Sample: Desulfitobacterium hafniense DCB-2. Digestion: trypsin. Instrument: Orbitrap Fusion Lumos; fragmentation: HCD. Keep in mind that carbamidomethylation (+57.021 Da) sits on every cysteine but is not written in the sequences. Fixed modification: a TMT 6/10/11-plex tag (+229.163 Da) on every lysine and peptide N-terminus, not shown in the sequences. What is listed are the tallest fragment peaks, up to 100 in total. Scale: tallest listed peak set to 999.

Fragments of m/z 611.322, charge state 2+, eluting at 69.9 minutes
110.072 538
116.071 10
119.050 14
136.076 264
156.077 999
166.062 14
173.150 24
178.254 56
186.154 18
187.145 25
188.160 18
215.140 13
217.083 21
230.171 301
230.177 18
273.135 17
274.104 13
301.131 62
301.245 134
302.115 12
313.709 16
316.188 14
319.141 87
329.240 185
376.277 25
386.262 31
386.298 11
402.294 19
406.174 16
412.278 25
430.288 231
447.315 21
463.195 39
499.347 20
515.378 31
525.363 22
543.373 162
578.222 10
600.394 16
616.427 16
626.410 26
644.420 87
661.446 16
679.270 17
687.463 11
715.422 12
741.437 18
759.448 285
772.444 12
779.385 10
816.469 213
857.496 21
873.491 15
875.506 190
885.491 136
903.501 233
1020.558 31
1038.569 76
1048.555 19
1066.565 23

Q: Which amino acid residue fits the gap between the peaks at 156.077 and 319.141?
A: The gap equals 163.064 and corresponds to tyrosine (Y), which has a residue mass of 163.063.

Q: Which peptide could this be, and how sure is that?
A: VTLTDGSYH
Match probability: 99%
Other possibilities: none found

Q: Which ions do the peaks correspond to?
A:
| m/z | ion |
|---|---|
| 156.077 | y_1 |
| 110.072 | immonium H |
| 230.171 | tag ion |
| 759.448 | b_5 |
| 136.076 | immonium Y |
| 903.501 | b_7 |
| 430.288 | b_2 |
| 816.469 | b_6 |
| 875.506 | a_7 |
| 329.240 | b_1 |
| 543.373 | b_3 |
| 885.491 | b_7-18 |
| 301.245 | a_1 |
| 319.141 | y_2 |
| 644.420 | b_4 |
| 1038.569 | a_8 |
| 301.131 | y_2-18 |
| 463.195 | y_4 |
| 515.378 | a_3 |
| 626.410 | b_4-18 |
| 412.278 | b_2-18 |
| 187.145 | int. TL-28 |
| 1066.565 | b_8 |
| 525.363 | b_3-18 |
| 217.083 | int. TD |
| 402.294 | a_2 |
| 1048.555 | b_8-18 |
| 741.437 | b_5-18 |
| 679.270 | y_6 |
| 406.174 | y_3 |
| 616.427 | a_4 |
| 316.188 | int. TLT |
| 274.104 | int. TDG |
| 215.140 | int. TL |
| 578.222 | y_5 |

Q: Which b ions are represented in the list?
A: b1, b2, b3, b4, b5, b6, b7 and b8.